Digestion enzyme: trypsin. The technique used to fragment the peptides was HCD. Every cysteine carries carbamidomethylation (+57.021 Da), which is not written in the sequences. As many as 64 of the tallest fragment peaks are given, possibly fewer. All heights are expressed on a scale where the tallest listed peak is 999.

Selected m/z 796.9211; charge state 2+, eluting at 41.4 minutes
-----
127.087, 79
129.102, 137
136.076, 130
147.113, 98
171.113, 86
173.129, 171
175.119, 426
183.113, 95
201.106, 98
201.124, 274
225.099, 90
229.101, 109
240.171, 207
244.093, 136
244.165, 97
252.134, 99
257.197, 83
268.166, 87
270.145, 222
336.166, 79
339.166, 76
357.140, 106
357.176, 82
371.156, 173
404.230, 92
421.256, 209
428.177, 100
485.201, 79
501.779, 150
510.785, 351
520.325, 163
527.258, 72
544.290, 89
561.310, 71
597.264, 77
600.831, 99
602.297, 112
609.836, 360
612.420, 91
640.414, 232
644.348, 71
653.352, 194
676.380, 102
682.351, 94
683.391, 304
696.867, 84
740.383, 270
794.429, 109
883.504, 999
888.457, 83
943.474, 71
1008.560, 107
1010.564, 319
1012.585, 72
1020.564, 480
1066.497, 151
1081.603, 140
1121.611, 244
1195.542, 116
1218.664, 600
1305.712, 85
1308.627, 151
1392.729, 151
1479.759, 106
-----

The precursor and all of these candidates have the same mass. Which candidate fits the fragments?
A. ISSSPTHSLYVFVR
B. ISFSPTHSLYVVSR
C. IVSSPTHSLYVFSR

A = ISSSPTHSLYVFVR.

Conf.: 0.90
Peak assignments:
y7: 883.50
y10: 1218.66
y8: 1020.56
y1: 175.12
y10²⁺: 609.84
y8²⁺: 510.79
y5: 683.39
b2: 201.12
y13²⁺: 740.38
y9: 1121.61
b3-H2O: 270.15
y3: 421.26
y11²⁺: 653.35
a2: 173.13
y4: 520.33
y12: 1392.73
y8-H2O²⁺: 501.78
Y immonium: 136.08
y13: 1479.76
y10-H2O²⁺: 600.83
b2-H2O: 183.11
y3-NH3: 404.23
int HS: 225.10
y12²⁺: 696.87
b4-H2O: 357.18
int PTH: 336.17
y11-H2O²⁺: 644.35
y9²⁺: 561.31